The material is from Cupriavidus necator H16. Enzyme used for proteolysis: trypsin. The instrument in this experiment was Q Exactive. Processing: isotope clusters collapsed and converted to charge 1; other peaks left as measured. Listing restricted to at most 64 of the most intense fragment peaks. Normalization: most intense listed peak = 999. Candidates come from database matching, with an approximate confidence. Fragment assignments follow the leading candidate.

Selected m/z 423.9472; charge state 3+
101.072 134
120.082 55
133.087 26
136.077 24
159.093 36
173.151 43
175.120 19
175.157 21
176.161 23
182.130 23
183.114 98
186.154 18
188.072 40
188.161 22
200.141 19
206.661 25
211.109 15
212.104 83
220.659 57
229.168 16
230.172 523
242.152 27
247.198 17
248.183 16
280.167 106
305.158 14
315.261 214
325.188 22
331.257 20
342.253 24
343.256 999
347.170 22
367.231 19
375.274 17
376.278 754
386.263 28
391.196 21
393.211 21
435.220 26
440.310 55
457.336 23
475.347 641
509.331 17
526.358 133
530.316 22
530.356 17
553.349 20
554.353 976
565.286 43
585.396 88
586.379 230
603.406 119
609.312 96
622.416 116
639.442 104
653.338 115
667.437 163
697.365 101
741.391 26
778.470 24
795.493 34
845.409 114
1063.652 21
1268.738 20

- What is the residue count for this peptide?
  7 residues long.

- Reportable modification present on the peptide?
  Yes. Reportable: a TMT 6/10/11-plex tag on the N-terminus and a TMT 6/10/11-plex tag on K7.

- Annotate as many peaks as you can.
  376.278: y1 +K(+229.16), 475.347: y2 +V, 603.406: y3 +Q, 343.256: b1 +(+229.16)-L, 440.310: b2 +P, 554.353: b3 +N, 667.437: b4 +L, 795.493: b5 +Q, 457.336: y2-H2O, 585.396: y3-H2O, 586.379: y3-NH3, 778.470: b5-NH3, 315.261: a1, 526.358: a3, 639.442: a4, 212.104: int. PN, 242.152: int. LQ, 325.188: int. PNL, 101.072: immonium Q, 230.172: tag ion

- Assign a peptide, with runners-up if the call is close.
  (+229.16)-LPNLQVK(+229.16)
How sure: very strong, 99%

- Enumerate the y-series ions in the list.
  y1, y2 and y3.

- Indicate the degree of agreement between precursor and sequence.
  Since the calculated m/z is 423.9480, the error works out to -1.9 ppm.